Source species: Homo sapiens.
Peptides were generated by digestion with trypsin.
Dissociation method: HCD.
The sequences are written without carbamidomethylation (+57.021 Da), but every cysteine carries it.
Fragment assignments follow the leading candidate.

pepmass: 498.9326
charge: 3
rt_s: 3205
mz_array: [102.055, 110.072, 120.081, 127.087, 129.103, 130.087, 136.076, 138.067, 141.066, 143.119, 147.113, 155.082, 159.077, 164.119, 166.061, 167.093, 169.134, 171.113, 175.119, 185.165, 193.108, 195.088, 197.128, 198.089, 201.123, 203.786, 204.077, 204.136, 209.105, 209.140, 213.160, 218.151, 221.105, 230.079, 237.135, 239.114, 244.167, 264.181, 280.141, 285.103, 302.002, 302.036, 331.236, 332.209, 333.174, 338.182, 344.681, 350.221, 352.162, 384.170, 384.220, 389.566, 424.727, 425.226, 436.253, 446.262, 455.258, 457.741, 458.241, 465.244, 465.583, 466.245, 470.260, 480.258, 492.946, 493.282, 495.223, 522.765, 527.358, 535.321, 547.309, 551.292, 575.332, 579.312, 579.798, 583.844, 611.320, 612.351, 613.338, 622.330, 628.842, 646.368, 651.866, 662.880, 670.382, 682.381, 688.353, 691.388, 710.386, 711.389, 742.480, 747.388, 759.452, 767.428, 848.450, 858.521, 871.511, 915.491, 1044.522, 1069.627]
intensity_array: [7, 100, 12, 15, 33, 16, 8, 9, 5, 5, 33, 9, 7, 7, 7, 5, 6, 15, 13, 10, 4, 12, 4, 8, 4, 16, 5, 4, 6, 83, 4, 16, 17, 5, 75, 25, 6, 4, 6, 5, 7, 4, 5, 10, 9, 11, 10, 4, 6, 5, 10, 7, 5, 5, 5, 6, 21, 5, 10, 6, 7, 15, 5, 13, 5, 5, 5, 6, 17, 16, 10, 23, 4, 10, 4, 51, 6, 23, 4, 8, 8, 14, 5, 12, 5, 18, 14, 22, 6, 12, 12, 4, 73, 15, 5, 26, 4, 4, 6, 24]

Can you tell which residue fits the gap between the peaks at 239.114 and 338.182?
gap=99.068; residue=valine (V); residue mass=99.068

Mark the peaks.
  175.12 y1+ +R
  480.26 y4+ +AAY
  551.29 y5+ +A
  688.35 y6+ +H
  344.68 y6++
  915.49 y8+ +NL
  458.24 y8++
  1044.52 y9+ +E
  522.77 y9++
  628.84 y11++ +VI
  239.11 b2+ +TH
  338.18 b3+ +V
  579.31 b11++
  221.11 b2-H2O+
  280.14 internal-HAA
  350.22 internal-HVI
  470.26 internal-IENL
  102.06 immonium E
  110.07 immonium H
  136.08 immonium Y

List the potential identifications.
THVIENLHAAAYR, probability 0.99

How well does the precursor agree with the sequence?
The calculated m/z equals 498.9319; accordingly, the error equals +1.4 ppm.

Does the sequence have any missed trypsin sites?
No missed cleavages.

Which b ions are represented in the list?
b2, b3 and b11.

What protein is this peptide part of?
Cytochrome b-c1 complex subunit 2, mitochondrial (UQCRC2, P22695), residues 171 to 183.